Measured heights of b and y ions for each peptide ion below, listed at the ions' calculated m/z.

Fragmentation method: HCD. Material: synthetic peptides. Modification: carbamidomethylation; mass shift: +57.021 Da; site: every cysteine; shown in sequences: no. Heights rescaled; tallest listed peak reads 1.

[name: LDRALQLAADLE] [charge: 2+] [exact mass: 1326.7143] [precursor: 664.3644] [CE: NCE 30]
|ProductMz|Intensity|label|
|---:|---:|---:|
|148.06|0.27|y1|
|229.12|0.20|b2|
|261.14|0.39|y2|
|349.20|0.08|b6^2+|
|376.17|0.05|y3|
|385.22|0.06|b3|
|405.75|0.15|b7^2+|
|441.26|0.20|b8^2+|
|447.21|0.04|y4|
|456.26|0.05|b4|
|476.78|0.06|b9^2+|
|518.25|0.02|y5|
|534.30|0.13|b10^2+|
|550.31|0.01|y10^2+|
|569.34|0.14|b5|
|697.40|0.33|b6|
|810.48|0.32|b7|
|881.52|0.31|b8|
|952.56|0.23|b9|
|1067.58|1.00|b10|
|1180.67|0.08|b11|

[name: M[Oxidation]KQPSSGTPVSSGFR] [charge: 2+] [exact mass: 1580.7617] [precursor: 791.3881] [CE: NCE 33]
|ProductMz|Intensity|label|
|---:|---:|---:|
|175.12|0.02|y1|
|276.14|0.23|b2|
|322.19|0.04|y2|
|404.20|0.31|b3|
|553.27|0.03|y5|
|589.79|0.02|y12^2+|
|653.82|0.01|y13^2+|
|717.87|0.01|y14^2+|
|749.39|0.12|y7|
|850.44|0.03|y8|
|907.46|0.05|y9|
|994.50|0.07|y10|
|1081.53|0.06|y11|
|1178.58|1.00|y12|
|1306.64|0.14|y13|
|1434.73|0.01|y14|

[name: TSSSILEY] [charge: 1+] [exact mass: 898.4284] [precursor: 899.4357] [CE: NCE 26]
|ProductMz|Intensity|label|
|---:|---:|---:|
|182.08|0.03|y1|
|189.09|0.07|b2|
|276.12|0.05|b3|
|311.12|0.11|y2|
|363.15|0.34|b4|
|424.21|0.30|y3|
|476.24|1.00|b5|
|537.29|0.10|y4|
|589.32|0.69|b6|
|624.32|0.03|y5|
|711.36|0.07|y6|
|718.36|0.64|b7|

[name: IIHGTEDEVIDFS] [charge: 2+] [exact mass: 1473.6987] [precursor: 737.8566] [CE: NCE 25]
|ProductMz|Intensity|label|
|---:|---:|---:|
|106.05|0.01|y1|
|227.18|0.02|b2|
|253.12|0.65|y2|
|364.23|0.06|b3|
|368.15|0.16|y3|
|421.26|0.02|b4|
|448.21|0.11|b8^2+|
|481.23|0.09|y4|
|497.75|0.35|b9^2+|
|522.30|0.02|b5|
|554.29|0.12|b10^2+|
|580.30|0.01|y5|
|611.80|0.69|b11^2+|
|651.35|0.04|b6|
|681.31|0.02|y12^2+|
|685.34|0.05|b12^2+|
|709.34|0.03|y6|
|766.37|0.08|b7|
|895.42|0.46|b8|
|994.48|1.00|b9|
|1107.57|0.56|b10|
|1222.59|0.90|b11|